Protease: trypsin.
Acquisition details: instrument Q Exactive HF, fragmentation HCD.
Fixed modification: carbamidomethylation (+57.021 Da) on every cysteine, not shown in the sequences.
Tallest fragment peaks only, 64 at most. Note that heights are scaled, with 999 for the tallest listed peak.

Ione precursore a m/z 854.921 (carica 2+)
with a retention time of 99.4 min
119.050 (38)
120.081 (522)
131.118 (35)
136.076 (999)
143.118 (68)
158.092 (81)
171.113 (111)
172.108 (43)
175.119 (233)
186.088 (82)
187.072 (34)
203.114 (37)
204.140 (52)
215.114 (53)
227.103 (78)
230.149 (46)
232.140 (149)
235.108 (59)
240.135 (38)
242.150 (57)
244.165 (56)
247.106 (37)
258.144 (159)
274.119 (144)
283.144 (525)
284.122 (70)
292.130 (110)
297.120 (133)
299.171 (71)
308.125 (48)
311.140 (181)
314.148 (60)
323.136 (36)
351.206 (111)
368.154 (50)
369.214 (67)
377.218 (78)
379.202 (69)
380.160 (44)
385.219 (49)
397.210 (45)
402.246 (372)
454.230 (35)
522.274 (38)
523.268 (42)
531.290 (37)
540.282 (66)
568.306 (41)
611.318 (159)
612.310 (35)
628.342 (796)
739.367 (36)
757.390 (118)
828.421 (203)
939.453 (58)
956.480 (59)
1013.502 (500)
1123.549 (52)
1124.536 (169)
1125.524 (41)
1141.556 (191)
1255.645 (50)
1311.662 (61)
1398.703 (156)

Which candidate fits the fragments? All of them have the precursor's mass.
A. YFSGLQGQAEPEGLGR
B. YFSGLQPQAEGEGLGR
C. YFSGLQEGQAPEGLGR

Choose A, YFSGLQGQAEPEGLGR. Number of matched b and y ions: 13 for A, 9 for B and 10 for C.

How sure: 99%
Peak annotations:
120.081: F immonium
136.076: Y immonium
143.118: internal GL-CO
158.092: y1-NH3
171.113: internal GL
175.119: y1
186.088: internal QG
187.072: internal EG
215.114: y2-NH3
227.103: internal EP
232.140: y2
235.108: internal FS
240.135: internal SGL-H2O
242.150: internal LQ
258.144: internal SGL
274.119: internal FSG-H2O
283.144: a2
284.122: internal PEG
292.130: internal FSG
299.171: internal GLQ
311.140: b2
314.148: internal QGQ
380.160: b3-H2O
385.219: y4-NH3
397.210: internal PEGL
402.246: y4
454.230: internal PEGLG
531.290: y5
611.318: y6-NH3
628.342: y6
739.367: y7-H2O
757.390: y7
828.421: y8
939.453: y9-NH3
956.480: y9
1013.502: y10
1123.549: y11-H2O
1124.536: y11-NH3
1141.556: y11
1311.662: y13
1398.703: y14